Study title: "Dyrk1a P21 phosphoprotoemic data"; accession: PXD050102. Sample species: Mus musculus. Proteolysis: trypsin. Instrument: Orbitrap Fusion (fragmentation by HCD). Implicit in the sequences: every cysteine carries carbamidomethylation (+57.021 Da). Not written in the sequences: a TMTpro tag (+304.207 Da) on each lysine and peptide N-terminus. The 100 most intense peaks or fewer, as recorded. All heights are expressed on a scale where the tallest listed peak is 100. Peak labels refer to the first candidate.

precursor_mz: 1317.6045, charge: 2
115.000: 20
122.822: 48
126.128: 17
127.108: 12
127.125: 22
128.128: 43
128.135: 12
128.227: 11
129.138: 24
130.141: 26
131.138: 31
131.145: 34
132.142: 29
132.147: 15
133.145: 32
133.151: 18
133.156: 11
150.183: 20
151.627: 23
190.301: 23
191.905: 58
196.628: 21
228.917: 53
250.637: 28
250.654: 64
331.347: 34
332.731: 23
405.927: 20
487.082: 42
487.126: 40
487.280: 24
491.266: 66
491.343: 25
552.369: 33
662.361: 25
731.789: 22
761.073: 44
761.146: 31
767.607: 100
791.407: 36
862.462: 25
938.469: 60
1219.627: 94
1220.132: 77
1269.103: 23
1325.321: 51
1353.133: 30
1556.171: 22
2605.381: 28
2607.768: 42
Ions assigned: 552.369: y2, 662.361: b3, 791.407: b4, 938.469: b5, 126.128: reporter, 127.125: reporter, 128.128: reporter, 128.135: reporter, 129.138: reporter, 130.141: reporter, 131.138: reporter, 131.145: reporter, 132.142: reporter, 132.147: reporter, 133.145: reporter, 133.151: reporter, 133.156: reporter
Peptide call: GHYEFPVVDDLS[Phospho]S[Phospho]GDTK, 90%
Mass error: -0.2 ppm
Intensity explained: 27%
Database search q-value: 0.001
Observed mass: 2633.194 Da